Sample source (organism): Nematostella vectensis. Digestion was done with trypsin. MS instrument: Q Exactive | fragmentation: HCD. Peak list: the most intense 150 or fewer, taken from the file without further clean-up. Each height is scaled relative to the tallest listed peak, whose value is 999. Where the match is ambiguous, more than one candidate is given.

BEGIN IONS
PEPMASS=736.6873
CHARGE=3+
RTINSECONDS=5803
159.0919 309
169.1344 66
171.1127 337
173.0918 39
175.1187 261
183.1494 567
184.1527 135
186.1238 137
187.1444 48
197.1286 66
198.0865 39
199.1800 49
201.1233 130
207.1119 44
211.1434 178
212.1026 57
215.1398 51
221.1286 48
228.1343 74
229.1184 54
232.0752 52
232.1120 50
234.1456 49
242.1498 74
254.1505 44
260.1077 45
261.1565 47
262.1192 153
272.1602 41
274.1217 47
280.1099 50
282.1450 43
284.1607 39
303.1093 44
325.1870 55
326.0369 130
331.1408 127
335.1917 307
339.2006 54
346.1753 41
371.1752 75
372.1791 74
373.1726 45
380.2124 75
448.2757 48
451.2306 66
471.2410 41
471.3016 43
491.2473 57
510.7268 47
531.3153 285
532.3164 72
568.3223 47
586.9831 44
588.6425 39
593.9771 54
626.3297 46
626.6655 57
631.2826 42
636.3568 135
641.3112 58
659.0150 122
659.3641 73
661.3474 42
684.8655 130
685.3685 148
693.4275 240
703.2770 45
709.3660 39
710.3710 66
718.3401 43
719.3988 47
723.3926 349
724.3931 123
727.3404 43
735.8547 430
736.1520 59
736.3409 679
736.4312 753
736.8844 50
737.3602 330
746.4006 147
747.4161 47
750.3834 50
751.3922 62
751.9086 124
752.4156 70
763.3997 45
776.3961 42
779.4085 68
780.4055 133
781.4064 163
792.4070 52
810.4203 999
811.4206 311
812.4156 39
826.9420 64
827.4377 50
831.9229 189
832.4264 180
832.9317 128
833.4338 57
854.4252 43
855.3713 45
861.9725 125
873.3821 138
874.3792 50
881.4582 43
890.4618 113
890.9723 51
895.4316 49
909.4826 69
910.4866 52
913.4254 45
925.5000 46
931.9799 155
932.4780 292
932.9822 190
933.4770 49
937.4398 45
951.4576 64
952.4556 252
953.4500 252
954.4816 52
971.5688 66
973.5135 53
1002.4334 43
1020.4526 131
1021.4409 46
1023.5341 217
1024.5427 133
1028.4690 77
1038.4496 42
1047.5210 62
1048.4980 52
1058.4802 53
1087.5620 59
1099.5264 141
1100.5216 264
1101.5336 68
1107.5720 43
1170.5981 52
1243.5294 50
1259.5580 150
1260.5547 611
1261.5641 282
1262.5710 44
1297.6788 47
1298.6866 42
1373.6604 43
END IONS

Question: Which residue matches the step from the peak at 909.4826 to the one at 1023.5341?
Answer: The observed gap, 114.0515, agrees with the residue mass of asparagine (N), 114.0429.

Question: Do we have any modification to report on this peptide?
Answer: Yes, as follows: carbamidomethylation on C6.

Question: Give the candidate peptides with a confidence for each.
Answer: AVATEC[Carbamidomethyl]GTTFFNVSSSTLTSK
Estimated confidence: 99%

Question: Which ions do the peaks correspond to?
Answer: 159.0919 y3-18^2 | 171.1127 b2 | 234.1456 y2 | 242.1498 b3 | 254.1505 internal VAT-18 | 272.1602 internal VAT | 325.1870 b4-18 | 335.1917 y3 | 448.2757 y4 | 531.3153 y5-18 | 532.3164 y5-18 M+1 | 636.3568 y6 | 723.3926 y7 | 724.3931 y7 M+1 | 792.4070 y8-18 | 810.4203 y8 | 811.4206 y8 M+1 | 873.3821 b9-18 | 874.3792 b9-18 M+1 | 909.4826 y9 | 910.4866 y9 M+1 | 1020.4526 b10-18 | 1023.5341 y10 | 1024.5427 y10 M+1 | 1038.4496 b10 | 1170.5981 y11

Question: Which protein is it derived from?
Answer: Katanin p60 ATPase-containing subunit A1 (KATNA1, A7RMS0), residues 255 to 275.

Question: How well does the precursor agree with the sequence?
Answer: We calculate m/z 736.6878, so the error is -0.7 ppm.